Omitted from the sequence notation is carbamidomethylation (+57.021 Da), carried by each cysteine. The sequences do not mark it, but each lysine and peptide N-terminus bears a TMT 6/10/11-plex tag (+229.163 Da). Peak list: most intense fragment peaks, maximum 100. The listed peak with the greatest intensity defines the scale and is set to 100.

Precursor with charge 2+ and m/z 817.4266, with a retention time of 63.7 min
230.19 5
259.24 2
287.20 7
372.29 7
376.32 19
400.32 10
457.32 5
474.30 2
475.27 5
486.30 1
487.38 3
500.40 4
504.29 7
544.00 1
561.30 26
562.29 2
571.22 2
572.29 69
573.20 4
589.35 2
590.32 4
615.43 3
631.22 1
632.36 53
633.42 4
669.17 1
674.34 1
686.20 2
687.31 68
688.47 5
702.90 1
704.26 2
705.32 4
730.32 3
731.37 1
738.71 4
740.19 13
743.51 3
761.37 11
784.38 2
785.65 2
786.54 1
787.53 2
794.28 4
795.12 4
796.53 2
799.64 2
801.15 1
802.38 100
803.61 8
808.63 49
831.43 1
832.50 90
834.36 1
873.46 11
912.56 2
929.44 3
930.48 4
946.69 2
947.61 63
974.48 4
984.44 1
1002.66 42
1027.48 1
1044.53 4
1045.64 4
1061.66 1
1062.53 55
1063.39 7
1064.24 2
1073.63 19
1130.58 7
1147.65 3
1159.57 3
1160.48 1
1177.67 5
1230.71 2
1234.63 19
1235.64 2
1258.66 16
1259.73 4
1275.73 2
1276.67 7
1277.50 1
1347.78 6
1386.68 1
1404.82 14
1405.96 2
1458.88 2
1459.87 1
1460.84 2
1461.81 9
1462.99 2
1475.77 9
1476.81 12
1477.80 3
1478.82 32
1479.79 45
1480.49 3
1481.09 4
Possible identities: {"GLGDDDAEAGQK": "99%"}
Modifications: only the fixed ones; Molecular formula: C62[13C]8H114N16[15N]2O26; Bonds covered: 11 of 11; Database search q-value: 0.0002; From protein: Ribosomal biogenesis regulatory protein (PAPYR_5147, A0ABQ8UJU4); Protein's organism: Paratrimastix pyriformis; Stretches of unproven order: none
Fragment matches:
376.32,y1
504.29,y2
561.30,y3
632.36,y4
761.37,y5
832.50,y6
947.61,y7
474.30,y7^2
1062.53,y8
1177.67,y9
1234.63,y10
1347.78,y11
287.20,b1
400.32,b2
457.32,b3
572.29,b4
687.31,b5
802.38,b6
873.46,b7
1002.66,b8
1073.63,b9
1130.58,b10
1258.66,b11
487.38,y2-17
615.43,y4-17
743.51,y5-18
929.44,y7-18
930.48,y7-17
1044.53,y8-18
1159.57,y9-18
372.29,a2
974.48,a8
1230.71,a11
808.63,prec-18^2
562.29,y3 M+1
573.20,b4 M+1
633.42,y4 M+1
688.47,b5 M+1
1063.39,y8 M+1
1235.64,y10 M+1
1259.73,b11 M+1

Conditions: Sample source (organism): Paratrimastix pyriformis. Sample conditions: material: cells; tmt channels: differential centrifugation subcellular fractions (LOPIT). The proteins had been digested by trypsin. Measured on Orbitrap Fusion (CID). The fragment scans are low resolution (about ±0.5 m/z).